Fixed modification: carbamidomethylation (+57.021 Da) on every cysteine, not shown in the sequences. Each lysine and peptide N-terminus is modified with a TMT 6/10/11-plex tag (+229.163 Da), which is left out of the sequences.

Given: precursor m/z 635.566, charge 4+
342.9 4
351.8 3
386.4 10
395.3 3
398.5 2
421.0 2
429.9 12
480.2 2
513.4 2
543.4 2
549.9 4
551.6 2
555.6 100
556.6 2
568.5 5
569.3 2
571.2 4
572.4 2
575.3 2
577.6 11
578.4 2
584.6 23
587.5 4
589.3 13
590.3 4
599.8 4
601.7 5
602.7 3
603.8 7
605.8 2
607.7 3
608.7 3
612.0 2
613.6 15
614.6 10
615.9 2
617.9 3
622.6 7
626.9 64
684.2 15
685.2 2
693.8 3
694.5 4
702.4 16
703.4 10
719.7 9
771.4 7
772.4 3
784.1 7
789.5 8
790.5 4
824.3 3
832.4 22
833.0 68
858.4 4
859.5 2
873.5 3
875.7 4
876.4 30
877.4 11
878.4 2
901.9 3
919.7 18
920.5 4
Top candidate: EETISSPEANVQTQHPHYSR
Assignment confidence: 99%
PTMs: only the fixed ones; Formula: C105[13C]4H168N31[15N]O38; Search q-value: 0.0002; Source protein: Protein EURL homolog (EURL, Q9NYK6); Location: 200-219; Species: Homo sapiens; Stretches of unproven order: E1-T3, P7-E8, Q12-R20
Fragment assignments: 577.6 y9^2+; 626.9 y10^2+; 684.2 y11^2+; 719.7 y12^2+; 832.4 y14^2+; 555.6 y14^3+; 584.6 y15^3+; 919.7 y16^2+; 613.6 y16^3+; 589.3 b3; 702.4 b4; 789.5 b5; 876.4 b6; 571.2 b3-H2O; 771.4 b5-H2O; 858.4 b6-H2O; 572.4 b3-H2O isotope; 590.3 b3 isotope; 703.4 b4 isotope; 772.4 b5-H2O isotope; 790.5 b5 isotope; 859.5 b6-H2O isotope; 877.4 b6 isotope

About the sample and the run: In terms of species, the sample is from Homo sapiens. The sample: run type: fraction series; strain: Jurkat; material: cells; health: T-cell acute lymphoblastic leukemia cell line; time: 4 hours; tmt channels: vehicle (DMSO) x3, ALV1 1 µM, ALV2 1 µM; fraction: 4. Peptides were generated by digestion with trypsin. Tandem mass spectra were obtained on Orbitrap Fusion Lumos by means of CID fragmentation. MS2 resolution: low (0.5 m/z tolerance).